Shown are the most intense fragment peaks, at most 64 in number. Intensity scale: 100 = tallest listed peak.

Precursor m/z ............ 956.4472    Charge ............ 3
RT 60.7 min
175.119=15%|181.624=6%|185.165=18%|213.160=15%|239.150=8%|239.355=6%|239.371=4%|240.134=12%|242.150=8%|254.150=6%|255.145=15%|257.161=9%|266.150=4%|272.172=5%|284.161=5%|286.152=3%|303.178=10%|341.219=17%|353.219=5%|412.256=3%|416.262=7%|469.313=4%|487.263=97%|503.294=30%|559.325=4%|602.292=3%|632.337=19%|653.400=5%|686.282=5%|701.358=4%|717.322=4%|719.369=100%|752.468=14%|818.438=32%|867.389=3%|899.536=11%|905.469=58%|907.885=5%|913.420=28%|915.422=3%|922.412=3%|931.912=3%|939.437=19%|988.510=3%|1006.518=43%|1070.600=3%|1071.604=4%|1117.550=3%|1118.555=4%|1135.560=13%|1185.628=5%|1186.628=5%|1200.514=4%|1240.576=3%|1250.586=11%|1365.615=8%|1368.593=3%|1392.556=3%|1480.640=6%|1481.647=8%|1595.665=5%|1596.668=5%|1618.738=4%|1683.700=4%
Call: VLQKPSVFGNDSDDDDETSVSESLQR
Estimated confidence: 99%
Other possibilities: none found
Intensity explained: 67% | Order not shown by the fragments: V1-L2, P5-S6, G9-N10
Matched peaks:
175.12  y1
185.17  a2
213.16  b2
242.15  internal LQ
257.16  internal QK
266.15  internal PSV-H2O
284.16  internal PSV
286.15  y2-NH3
303.18  y2
341.22  b3
412.26  internal KPSV
416.26  y3
469.31  b4
503.29  y4
602.29  internal PSVFGN
632.34  y5
653.40  b6
701.36  y6-H2O
719.37  y6
752.47  b7
818.44  y7
899.54  b8
905.47  y8
922.41  b17-H2O 2+
988.51  y9-H2O
1006.52  y9
1070.60  b10
1071.60  b10 iso1
1117.55  y10-H2O
1118.56  y10-H2O iso1
1135.56  y10
1185.63  b11
1186.63  b11 iso1
1250.59  y11
1365.62  y12
1480.64  y13
1481.65  y13 iso1
1595.67  y14
1596.67  y14 iso1

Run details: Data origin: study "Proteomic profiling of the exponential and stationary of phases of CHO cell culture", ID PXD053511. The sample is from Cricetulus griseus. Sample conditions: strain: CHO-K1GS (non-antibody producing); material: cell pellet; medium: CD FortiCHO with 4 mM L-glutamine; treatment: cycloheximide before harvest; dose: 100 µg/ml for 5 min; time: 96 h (exponential phase). Proteins were cut into peptides with trypsin. Note that the data were acquired on Orbitrap Eclipse with HCD fragmentation.